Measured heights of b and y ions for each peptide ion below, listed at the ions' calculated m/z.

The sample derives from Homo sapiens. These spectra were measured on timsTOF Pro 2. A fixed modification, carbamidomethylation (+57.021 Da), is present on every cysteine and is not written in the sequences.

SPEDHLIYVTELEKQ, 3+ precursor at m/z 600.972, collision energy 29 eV
[396.70] 134 b7++
[517.30] 443 y4
[566.22] 515 b5
[578.29] 224 b10++
[642.81] 999 b11++
[646.34] 255 y5
[679.30] 350 b6
[747.39] 511 y6
[792.39] 538 b7
[846.46] 461 y7
[1155.57] 112 b10

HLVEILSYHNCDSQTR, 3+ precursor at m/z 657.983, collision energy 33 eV
[251.15] 46 b2
[350.22] 925 b3
[404.23] 999 y3
[479.26] 534 b4
[491.26] 506 y4
[509.21] 748 y8++
[546.80] 409 b9++
[590.74] 660 y9++
[592.35] 423 b5
[603.82] 242 b10++
[606.28] 553 y5
[634.26] 892 y10++
[690.80] 795 y11++
[705.43] 400 b6
[747.34] 437 y12++
[766.31] 604 y6
[811.86] 367 y13++
[861.40] 925 y14++
[880.36] 135 y7
[917.94] 543 y15++
[955.52] 595 b8
[1017.42] 483 y8
[1180.48] 539 y9
[1267.51] 711 y10

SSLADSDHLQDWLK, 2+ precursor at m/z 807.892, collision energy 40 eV
[359.19] 610 b4
[561.30] 999 y4
[676.28] 616 b7
[689.36] 679 y5
[802.45] 709 y6
[813.34] 122 b8
[1054.48] 302 b10
[1141.56] 534 y9
[1169.51] 859 b11

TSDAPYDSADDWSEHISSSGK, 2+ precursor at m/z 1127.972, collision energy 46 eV
[465.23] 748 y5
[578.31] 999 y6
[635.27] 679 b6
[715.37] 737 y7
[750.29] 685 b7
[837.33] 645 b8
[1347.58] 440 y12

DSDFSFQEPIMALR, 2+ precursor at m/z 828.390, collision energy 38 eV
[318.09] 945 b3
[359.24] 713 y3
[465.16] 594 b4
[552.19] 578 b5
[699.26] 999 b6
[700.42] 686 y6
[829.46] 410 y7
[956.36] 545 b8
[957.52] 405 y8
[1104.59] 308 y9
[1191.62] 443 y10

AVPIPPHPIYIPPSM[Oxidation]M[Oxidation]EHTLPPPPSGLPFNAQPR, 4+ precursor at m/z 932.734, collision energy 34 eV
[400.23] 412 y3
[415.22] 582 y7++
[471.27] 595 y4
[478.30] 627 b5
[585.31] 332 y5
[592.31] 457 y11++
[732.38] 226 y6
[737.89] 999 y14++
[829.43] 538 y7
[999.54] 364 y9
[1086.57] 287 y10
[1127.57] 599 b20++
[1183.62] 259 y11
[1224.63] 412 b22++
[1393.71] 477 b26++